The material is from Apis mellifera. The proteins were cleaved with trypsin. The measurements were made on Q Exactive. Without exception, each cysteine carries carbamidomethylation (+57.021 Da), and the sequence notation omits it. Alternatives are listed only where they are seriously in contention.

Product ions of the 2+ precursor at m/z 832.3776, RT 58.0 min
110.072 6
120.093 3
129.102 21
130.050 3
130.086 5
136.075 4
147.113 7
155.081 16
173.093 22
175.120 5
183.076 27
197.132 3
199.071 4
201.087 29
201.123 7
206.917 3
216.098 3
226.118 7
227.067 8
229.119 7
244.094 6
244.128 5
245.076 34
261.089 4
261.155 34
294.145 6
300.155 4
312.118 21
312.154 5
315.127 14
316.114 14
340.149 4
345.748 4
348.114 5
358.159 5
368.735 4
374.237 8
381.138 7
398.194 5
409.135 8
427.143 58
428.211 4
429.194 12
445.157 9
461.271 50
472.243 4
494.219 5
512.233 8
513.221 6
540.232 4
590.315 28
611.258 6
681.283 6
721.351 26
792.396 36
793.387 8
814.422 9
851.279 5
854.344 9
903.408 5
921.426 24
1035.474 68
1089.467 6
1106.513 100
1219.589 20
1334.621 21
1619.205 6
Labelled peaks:
| m/z | ion |
|---|---|
| 147.113 | y1 |
| 261.155 | y2 |
| 374.237 | y3 |
| 461.271 | y4 |
| 590.315 | y5 |
| 721.351 | y6 |
| 792.396 | y7 |
| 921.426 | y8 |
| 1035.474 | y9 |
| 1106.513 | y10 |
| 1219.589 | y11 |
| 1334.621 | y12 |
| 201.087 | b2 |
| 445.157 | b4 |
| 129.102 | y1-H2O |
| 130.086 | y1-NH3 |
| 244.128 | y2-NH3 |
| 183.076 | b2-H2O |
| 312.118 | b3-H2O |
| 427.143 | b4-H2O |
| 540.232 | b5-H2O |
| 611.258 | b6-H2O |
| 854.344 | b8-H2O |
| 173.093 | a2 |
| 201.123 | internal-SL |
| 216.098 | internal-NE-CO |
| 227.067 | internal-ED-H2O |
| 229.119 | internal-DL |
| 244.094 | internal-NE |
| 245.076 | internal-ED |
| 261.089 | internal-ME |
| 300.155 | internal-DLA |
| 315.127 | internal-ANE |
| 316.114 | internal-AED |
| 340.149 | internal-EDL-H2O |
| 358.159 | internal-EDL |
| 428.211 | internal-LANE |
| 429.194 | internal-AEDL |
Candidate: EAEDLANEAMESLNK
Probability correct: 99%
Alternative assignments: -
PTMs: none | Mass error: -0.0 ppm | Share of listed intensity explained: 82% | Backbone bonds with an ion: 13 of 14 | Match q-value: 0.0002 | Source protein: MICOS complex subunit MIC60 (408548, A0A7M7LQI1) | Location: 290-304 | Measured neutral mass: 1662.741 Da